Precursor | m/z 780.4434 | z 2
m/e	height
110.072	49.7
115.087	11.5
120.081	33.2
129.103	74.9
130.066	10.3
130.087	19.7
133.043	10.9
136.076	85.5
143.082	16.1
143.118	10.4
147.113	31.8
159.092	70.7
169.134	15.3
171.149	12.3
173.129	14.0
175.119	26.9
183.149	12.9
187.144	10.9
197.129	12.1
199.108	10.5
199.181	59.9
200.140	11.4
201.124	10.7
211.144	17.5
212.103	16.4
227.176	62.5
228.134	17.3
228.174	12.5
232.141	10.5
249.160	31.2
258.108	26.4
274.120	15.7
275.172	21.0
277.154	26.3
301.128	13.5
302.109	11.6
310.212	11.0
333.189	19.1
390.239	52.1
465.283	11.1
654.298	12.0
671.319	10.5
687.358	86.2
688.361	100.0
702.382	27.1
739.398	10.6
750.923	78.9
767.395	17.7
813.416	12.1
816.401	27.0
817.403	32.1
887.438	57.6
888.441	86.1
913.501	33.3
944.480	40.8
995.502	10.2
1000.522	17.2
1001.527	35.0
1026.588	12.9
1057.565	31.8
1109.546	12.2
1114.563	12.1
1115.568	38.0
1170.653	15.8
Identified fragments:
y1 147.113
y3 275.172
y7 702.382
y9 944.480
y10 1057.565
y11 1170.653
b2 227.176
b3 390.239
y1-H2O 129.103
y1-NH3 130.087
y2-H2O 200.140
y2-NH3 201.124
y8-NH3 813.416
a2 199.181
Imm-Y 136.076
Ranking:
1. LLYLLNQGEQLGAK (prob. 0.99)
Modifications: none; Theoretical neutral mass: 1558.8719 Da; Error: +0.2 ppm; Cleavages seen: 7 of 13; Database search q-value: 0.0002; Protein: Coatomer subunit gamma (GEV33_005113, A0A8J6HN41); Location: 51-64; Organism: Tenebrio molitor

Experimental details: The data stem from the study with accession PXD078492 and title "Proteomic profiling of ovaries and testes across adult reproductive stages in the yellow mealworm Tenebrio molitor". The biological source of the sample is Tenebrio molitor. The peptides come from proteins digested with trypsin. Spectra from Q Exactive HF, fragmentation method HCD.